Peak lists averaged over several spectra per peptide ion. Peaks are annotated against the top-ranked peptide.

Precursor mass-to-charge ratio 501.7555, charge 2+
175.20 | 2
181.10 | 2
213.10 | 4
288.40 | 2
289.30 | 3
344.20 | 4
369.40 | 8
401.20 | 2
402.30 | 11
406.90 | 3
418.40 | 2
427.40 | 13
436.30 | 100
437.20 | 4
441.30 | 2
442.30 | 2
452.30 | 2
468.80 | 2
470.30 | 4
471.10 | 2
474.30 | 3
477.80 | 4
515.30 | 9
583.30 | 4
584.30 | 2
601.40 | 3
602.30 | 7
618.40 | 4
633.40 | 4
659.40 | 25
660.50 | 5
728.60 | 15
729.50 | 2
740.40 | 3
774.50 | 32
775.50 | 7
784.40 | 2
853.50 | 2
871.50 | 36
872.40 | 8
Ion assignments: y1 = 175.20, y2 = 289.30, b3 = 344.20, b4 = 401.20, y3 = 402.30, y8-H2O++ = 427.40, y8++ = 436.30, b5-H2O = 470.30, y4 = 515.30, b6-H2O = 583.30, b6 = 601.40, y6 = 659.40, y6 isotope = 660.50, y7 = 774.50, y7 isotope = 775.50, y8-H2O = 853.50, y8 = 871.50, y8 isotope = 872.40
Candidate sequences:
1. MPDGSLLNR: 99%
Formula: C41H71N13O14S
Calculated mass: 1001.4964 Da
Intensity explained: 77%
Backbone bonds with an ion: 8 of 8
From protein: Cytoplasmic trehalase (treF, P62601)
Position in protein: 275-283
Protein's organism: Escherichia coli

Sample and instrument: Taxon: Escherichia coli. Peptides were fragmented with CID. Fragment m/z values are accurate only to about 0.5.